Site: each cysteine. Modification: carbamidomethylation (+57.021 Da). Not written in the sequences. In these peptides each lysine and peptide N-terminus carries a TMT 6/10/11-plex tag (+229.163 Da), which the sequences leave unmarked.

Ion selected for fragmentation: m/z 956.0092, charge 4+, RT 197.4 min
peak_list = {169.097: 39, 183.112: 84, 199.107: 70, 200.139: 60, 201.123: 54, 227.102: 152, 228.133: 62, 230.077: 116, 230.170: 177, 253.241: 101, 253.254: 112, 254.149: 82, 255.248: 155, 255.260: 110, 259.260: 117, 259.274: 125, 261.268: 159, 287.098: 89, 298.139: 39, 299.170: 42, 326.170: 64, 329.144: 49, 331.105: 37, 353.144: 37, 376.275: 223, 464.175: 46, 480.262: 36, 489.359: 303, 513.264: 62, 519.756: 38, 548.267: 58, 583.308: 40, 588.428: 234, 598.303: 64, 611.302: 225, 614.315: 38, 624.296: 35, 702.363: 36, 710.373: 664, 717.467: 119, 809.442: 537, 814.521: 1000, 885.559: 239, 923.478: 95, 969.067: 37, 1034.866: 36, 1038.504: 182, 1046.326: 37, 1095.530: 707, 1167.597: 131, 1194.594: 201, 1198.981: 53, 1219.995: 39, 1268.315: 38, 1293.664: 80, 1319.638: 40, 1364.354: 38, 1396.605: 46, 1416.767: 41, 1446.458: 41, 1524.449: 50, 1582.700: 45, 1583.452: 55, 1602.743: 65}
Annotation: int AP (169.097), int VT-H2O (183.112), int EP-CO (199.107), int LN-CO (200.139), int VT (201.123), int EP (227.102), int LN (228.133), int ND (230.077), intact tag (230.170), int NDG (287.098), int APE (298.139), int ALN (299.170), int PEV (326.170), int VND (329.144), y1 (376.275), b2 (480.262), y2 (489.359), a3 (583.308), y3 (588.428), b3 (611.302), b4 (710.373), y4 (717.467), b5 (809.442), y5 (814.521), y6 (885.559), b6 (923.478), b7 (1038.504), b8 (1095.530), b9 (1194.594), b10 (1293.664)
Call: YSMVVNDGVVTALNIEPDGTGLTCSLAPEVLK 90%
Modifications: only the fixed ones; Calculated monoisotopic mass: 3820.0044 Da; Backbone bonds with an ion: 15 of 31; Neutral mass: 3820.008 Da; Residues whose order the peaks leave open: Y1-S2, T11-L26

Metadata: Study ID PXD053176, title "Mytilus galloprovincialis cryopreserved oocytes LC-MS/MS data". The biological source of the sample is Mytilus galloprovincialis. Recorded for this sample: material: oocytes; multiplexed conditions: seawater control, DMSO 1.5 M, ethylene glycol 1.5 M, each cryoprotectant with flash freezing or monitored slow freezing; fraction: 5. The digest was prepared with trypsin. What were the spectra measured on? LTQ Orbitrap Elite.